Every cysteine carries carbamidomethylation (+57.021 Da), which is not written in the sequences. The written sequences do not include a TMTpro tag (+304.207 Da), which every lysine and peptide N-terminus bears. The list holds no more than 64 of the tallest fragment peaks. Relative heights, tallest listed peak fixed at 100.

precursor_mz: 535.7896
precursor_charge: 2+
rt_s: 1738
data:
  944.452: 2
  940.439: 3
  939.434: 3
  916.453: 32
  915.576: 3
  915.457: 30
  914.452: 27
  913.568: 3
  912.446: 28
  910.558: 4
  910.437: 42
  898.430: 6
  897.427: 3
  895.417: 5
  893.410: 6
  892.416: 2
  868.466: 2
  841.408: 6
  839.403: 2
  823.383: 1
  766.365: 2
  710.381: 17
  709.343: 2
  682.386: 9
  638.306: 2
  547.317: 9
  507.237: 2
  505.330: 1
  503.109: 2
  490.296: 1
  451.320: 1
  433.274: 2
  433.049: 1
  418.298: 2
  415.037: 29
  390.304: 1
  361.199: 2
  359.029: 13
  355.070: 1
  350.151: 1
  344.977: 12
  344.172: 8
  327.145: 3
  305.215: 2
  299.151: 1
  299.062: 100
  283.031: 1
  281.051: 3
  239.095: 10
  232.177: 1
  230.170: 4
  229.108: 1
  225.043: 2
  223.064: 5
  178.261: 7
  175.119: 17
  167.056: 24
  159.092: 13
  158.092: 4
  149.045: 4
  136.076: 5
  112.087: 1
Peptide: GAGGYWR (almost certain, 99%)
Modified residues: only the fixed ones; Formula: C43[13C]7H72N12[15N]2O12; Intensity explained: 18%; Bond coverage: 6 of 6; From protein: NAD-dependent protein deacylase sirtuin-5, mitochondrial (Sirt5, Q8K2C6)
Annotation: y1 at 175.119 | y2 at 361.199 | y5 at 638.306 | y6 at 709.343 | b2 at 433.274 | b3 at 490.296 | b4 at 547.317 | b5 at 710.381 | y1-NH3 at 158.092 | y2-NH3 at 344.172 | y3-NH3 at 507.237 | a5 at 682.386 | imm. R-NH3 at 112.087 | imm. Y at 136.076 | imm. W at 159.092 | tag ion at 305.215

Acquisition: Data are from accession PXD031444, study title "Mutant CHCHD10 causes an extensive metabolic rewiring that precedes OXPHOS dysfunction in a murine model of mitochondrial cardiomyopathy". The sample analysed here came from Mus musculus. Experimental condition: material: heart. The peptides result from digestion with trypsin. The instrument in this experiment was Orbitrap Fusion Lumos; ions were fragmented by HCD.